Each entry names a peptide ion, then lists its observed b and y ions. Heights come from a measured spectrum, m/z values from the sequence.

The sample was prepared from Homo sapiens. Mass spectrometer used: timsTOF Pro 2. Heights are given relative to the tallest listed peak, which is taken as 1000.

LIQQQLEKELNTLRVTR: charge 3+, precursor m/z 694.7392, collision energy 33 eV
```
peak(355.234, 298) (b3);
peak(430.259, 1000) (y7(2+));
peak(483.293, 310) (b4);
peak(486.801, 428) (y8(2+));
peak(612.353, 286) (b10(2+));
peak(615.370, 631) (y10(2+));
peak(644.420, 310) (y5);
peak(679.891, 964) (y11(2+));
peak(736.433, 476) (y12(2+));
peak(800.462, 690) (y13(2+));
peak(864.492, 560) (y14(2+));
peak(928.521, 274) (y15(2+))
```

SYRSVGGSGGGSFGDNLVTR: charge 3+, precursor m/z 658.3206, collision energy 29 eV
```
peak(251.103, 143) (b2);
peak(276.167, 222) (y2);
peak(301.685, 222) (y5(2+));
peak(354.177, 27) (b7(2+));
peak(375.235, 325) (y3);
peak(397.693, 64) (b8(2+));
peak(407.204, 86) (b3);
peak(426.204, 150) (b9(2+));
peak(454.715, 106) (b10(2+));
peak(461.243, 426) (y8(2+));
peak(483.225, 219) (b11(2+));
peak(488.319, 219) (y4);
peak(494.236, 160) (b4);
peak(504.759, 148) (y9(2+));
peak(526.741, 123) (b12(2+));
peak(533.270, 62) (y10(2+));
peak(561.781, 108) (y11(2+));
peak(590.291, 99) (y12(2+));
peak(593.304, 303) (b5);
peak(600.276, 160) (b13(2+));
peak(602.362, 401) (y5);
peak(628.786, 113) (b14(2+));
peak(633.807, 185) (y13(2+));
peak(650.326, 143) (b6);
peak(662.318, 57) (y14(2+));
peak(686.300, 130) (b15(2+));
peak(690.829, 69) (y15(2+));
peak(707.347, 143) (b7);
peak(717.389, 315) (y6);
peak(740.363, 59) (y16(2+));
peak(743.321, 167) (b16(2+));
peak(774.410, 1000) (y7);
peak(794.379, 167) (b8);
peak(799.863, 337) (b17(2+));
peak(849.398, 101) (b18(2+));
peak(851.401, 158) (b9);
peak(861.930, 62) (y18(2+));
peak(908.422, 118) (b10);
peak(921.479, 382) (y8);
peak(965.444, 246) (b11);
peak(1008.511, 25) (y9);
peak(1052.476, 357) (b12);
peak(1065.532, 96) (y10);
peak(1122.554, 143) (y11);
peak(1179.575, 113) (y12);
peak(1199.544, 96) (b13);
peak(1256.565, 67) (b14);
peak(1266.607, 27) (y13);
peak(1371.592, 99) (b15);
peak(1485.635, 30) (b16)
```

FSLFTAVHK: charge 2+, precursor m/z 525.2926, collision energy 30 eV
```
peak(235.108, 1000) (b2);
peak(284.172, 635) (y2);
peak(383.240, 808) (y3);
peak(454.277, 212) (y4);
peak(555.325, 442) (y5);
peak(702.393, 481) (y6);
peak(815.477, 865) (y7);
peak(902.509, 231) (y8)
```

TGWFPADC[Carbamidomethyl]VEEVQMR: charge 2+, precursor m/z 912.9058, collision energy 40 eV
```
peak(306.159, 55) (y2);
peak(345.156, 1000) (b3);
peak(434.218, 225) (y3);
peak(492.224, 390) (b4);
peak(533.286, 60) (y4);
peak(589.277, 71) (b5);
peak(660.314, 280) (b6);
peak(662.329, 187) (y5);
peak(791.372, 132) (y6);
peak(890.440, 143) (y7);
peak(1034.440, 275) (b9);
peak(1050.471, 55) (y8);
peak(1165.498, 192) (y9);
peak(1236.535, 60) (y10);
peak(1333.588, 291) (y11);
peak(1391.594, 55) (b12);
peak(1480.656, 115) (y12)
```

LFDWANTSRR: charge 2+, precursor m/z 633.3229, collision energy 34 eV
```
peak(261.160, 141) (b2);
peak(376.187, 916) (b3);
peak(418.252, 676) (y3);
peak(633.303, 479) (b5);
peak(633.343, 676) (y5);
peak(704.380, 394) (y6);
peak(848.394, 352) (b7);
peak(890.459, 1000) (y7);
peak(1005.486, 732) (y8);
peak(1091.527, 296) (b9)
```

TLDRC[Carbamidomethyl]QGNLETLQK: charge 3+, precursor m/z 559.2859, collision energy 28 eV
```
peak(489.303, 931) (y4);
peak(529.756, 811) (b9(2+));
peak(618.346, 172) (y5);
peak(731.359, 828) (y12(2+));
peak(731.430, 1000) (y6);
peak(774.356, 862) (b6);
peak(787.901, 896) (y13(2+));
peak(945.421, 811) (b8);
peak(1058.505, 172) (b9)
```

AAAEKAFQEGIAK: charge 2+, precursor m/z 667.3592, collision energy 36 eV
```
peak(218.150, 568) (y2);
peak(343.161, 105) (b4);
peak(388.255, 263) (y4);
peak(471.256, 147) (b5);
peak(517.298, 105) (y5);
peak(542.293, 105) (b6);
peak(645.357, 453) (y6);
peak(689.362, 105) (b7);
peak(792.425, 631) (y7);
peak(863.462, 558) (y8);
peak(946.463, 232) (b9);
peak(991.557, 1000) (y9);
peak(1003.484, 411) (b10);
peak(1116.568, 137) (b11);
peak(1120.600, 432) (y10);
peak(1187.605, 600) (b12);
peak(1191.637, 547) (y11)
```

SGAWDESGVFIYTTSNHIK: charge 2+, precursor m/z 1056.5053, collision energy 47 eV
```
peak(402.177, 431) (b4);
peak(517.204, 451) (b5);
peak(598.331, 235) (y5);
peak(646.247, 1000) (b6);
peak(699.378, 451) (y6);
peak(733.279, 451) (b7);
peak(800.426, 431) (y7);
peak(889.369, 255) (b9);
peak(963.489, 843) (y8);
peak(1036.437, 941) (b10);
peak(1149.521, 196) (b11);
peak(1223.642, 510) (y10);
peak(1322.710, 588) (y11);
peak(1379.732, 216) (y12);
peak(1413.632, 196) (b13);
peak(1466.764, 471) (y13);
peak(1595.806, 412) (y14)
```

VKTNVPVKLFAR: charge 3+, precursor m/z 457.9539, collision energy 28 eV
```
peak(246.156, 213) (y2);
peak(393.224, 498) (y3);
peak(415.766, 559) (y7(2+));
peak(443.261, 208) (b4);
peak(465.300, 237) (y8(2+));
peak(506.309, 597) (y4);
peak(522.322, 118) (y9(2+));
peak(542.330, 242) (b5);
peak(563.853, 303) (b10(2+));
peak(572.846, 322) (y10(2+));
peak(634.404, 1000) (y5);
peak(636.893, 213) (y11(2+));
peak(639.382, 223) (b6);
peak(733.472, 389) (y6);
peak(830.525, 758) (y7);
peak(929.593, 171) (y8);
peak(1144.684, 57) (y10)
```

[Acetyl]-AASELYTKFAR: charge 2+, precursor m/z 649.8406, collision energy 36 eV
```
peak(246.156, 163) (y2);
peak(393.224, 271) (y3);
peak(401.167, 1000) (b4);
peak(514.251, 155) (b5);
peak(521.319, 225) (y4);
peak(622.367, 302) (y5);
peak(785.430, 682) (y6);
peak(898.515, 450) (y7);
peak(1027.557, 248) (y8);
peak(1114.589, 372) (y9);
peak(1124.562, 457) (b10);
peak(1185.626, 248) (y10)
```

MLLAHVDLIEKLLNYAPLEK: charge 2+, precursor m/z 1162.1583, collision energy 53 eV
```
peak(429.253, 600) (b4);
peak(486.292, 1000) (y4);
peak(557.329, 400) (y5);
peak(566.312, 450) (b5);
peak(665.380, 200) (b6);
peak(780.407, 167) (b7);
peak(834.436, 167) (y7);
peak(893.491, 700) (b8);
peak(1135.618, 383) (b10);
peak(1188.699, 617) (y10);
peak(1376.797, 200) (b12);
peak(1430.825, 350) (y12);
peak(1543.909, 183) (y13)
```

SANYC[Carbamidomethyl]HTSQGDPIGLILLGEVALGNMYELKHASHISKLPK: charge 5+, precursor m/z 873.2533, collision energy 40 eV
```
peak(461.180, 716) (b8(2+));
peak(490.798, 375) (y9(2+));
peak(559.327, 602) (y10(2+));
peak(572.377, 420) (y5);
peak(611.233, 591) (b11(2+));
peak(623.375, 511) (y11(2+));
peak(659.759, 841) (b12(2+));
peak(733.272, 239) (b6);
peak(744.812, 625) (b14(2+));
peak(801.354, 682) (b15(2+));
peak(834.320, 250) (b7);
peak(857.896, 261) (b16(2+));
peak(909.552, 330) (y8);
peak(914.438, 307) (b17(2+));
peak(948.512, 625) (y16(2+));
peak(977.022, 614) (y17(2+));
peak(1033.564, 1000) (y18(2+));
peak(1049.411, 477) (b9);
peak(1069.083, 284) (y19(2+));
peak(1106.432, 398) (b10);
peak(1117.648, 477) (y10);
peak(1118.617, 273) (y20(2+));
peak(1149.065, 330) (b22(2+));
peak(1211.649, 489) (y22(2+));
peak(1221.459, 125) (b11);
peak(1268.191, 659) (y23(2+));
peak(1358.827, 500) (y12);
peak(1431.596, 250) (b13);
peak(1488.617, 534) (b14);
peak(1601.701, 273) (b15)
```

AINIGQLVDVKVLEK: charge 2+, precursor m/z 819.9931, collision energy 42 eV
```
peak(276.155, 283) (y2);
peak(299.171, 935) (b3);
peak(389.239, 446) (y3);
peak(412.255, 902) (b4);
peak(469.277, 228) (b5);
peak(488.308, 261) (y4);
peak(597.336, 500) (b6);
peak(616.403, 283) (y5);
peak(710.420, 478) (b7);
peak(715.471, 576) (y6);
peak(830.498, 120) (y7);
peak(924.515, 500) (b9);
peak(929.567, 272) (y8);
peak(1023.583, 283) (b10);
peak(1042.651, 120) (y9);
peak(1170.709, 609) (y10);
peak(1227.731, 1000) (y11);
peak(1250.747, 293) (b12);
peak(1340.815, 239) (y12);
peak(1363.831, 261) (b13);
peak(1454.858, 261) (y13);
peak(1492.873, 109) (b14)
```